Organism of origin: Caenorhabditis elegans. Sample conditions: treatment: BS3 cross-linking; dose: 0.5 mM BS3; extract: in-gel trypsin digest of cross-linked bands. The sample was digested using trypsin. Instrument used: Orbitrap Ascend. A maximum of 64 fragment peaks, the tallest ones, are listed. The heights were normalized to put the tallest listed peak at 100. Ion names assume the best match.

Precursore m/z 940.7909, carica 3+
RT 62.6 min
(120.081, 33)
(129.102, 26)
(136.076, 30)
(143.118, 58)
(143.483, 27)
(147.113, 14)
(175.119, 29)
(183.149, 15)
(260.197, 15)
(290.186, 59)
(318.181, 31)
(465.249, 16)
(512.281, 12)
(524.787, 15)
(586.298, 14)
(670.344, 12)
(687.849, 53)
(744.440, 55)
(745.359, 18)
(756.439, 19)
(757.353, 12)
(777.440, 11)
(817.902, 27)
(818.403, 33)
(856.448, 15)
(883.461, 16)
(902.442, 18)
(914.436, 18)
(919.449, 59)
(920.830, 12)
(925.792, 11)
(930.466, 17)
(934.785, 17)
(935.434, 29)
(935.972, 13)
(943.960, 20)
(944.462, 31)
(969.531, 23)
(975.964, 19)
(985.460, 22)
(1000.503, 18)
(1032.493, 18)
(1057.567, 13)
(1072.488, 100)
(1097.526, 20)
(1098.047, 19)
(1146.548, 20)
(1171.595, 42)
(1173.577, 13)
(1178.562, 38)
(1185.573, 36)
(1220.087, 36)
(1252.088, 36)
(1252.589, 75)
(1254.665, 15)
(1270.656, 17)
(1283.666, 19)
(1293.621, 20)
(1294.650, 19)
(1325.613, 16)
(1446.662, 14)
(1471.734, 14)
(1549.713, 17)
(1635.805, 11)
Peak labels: 147.113 (y_1), 260.197 (y_2), 512.281 (y_4), 985.460 (y_9), 1072.488 (y_10), 1185.573 (y_11), 1549.713 (y_14), 856.448 (b_8), 969.531 (b_9), 1171.595 (b_11), 586.298 (b_11^2), 1270.656 (b_12), 1471.734 (b_14), 817.902 (b_15^2), 129.102 (y_1-H2O), 670.344 (b_13-H2O^2), 944.462 (b_18-H2O^2), 934.785 (precursor-NH3^3), 136.076 (imm Y), 818.403 (b_15^2 isotope)
Top candidate: ATDLRADLLSDVSNYISADDTAHDLK selected as M+1 [high]
Modified residues: none; Formula: C119H191N33O46; Order not shown by the fragments: A1-L8, S10-D11, S13-N14, A18-A22, H23-D24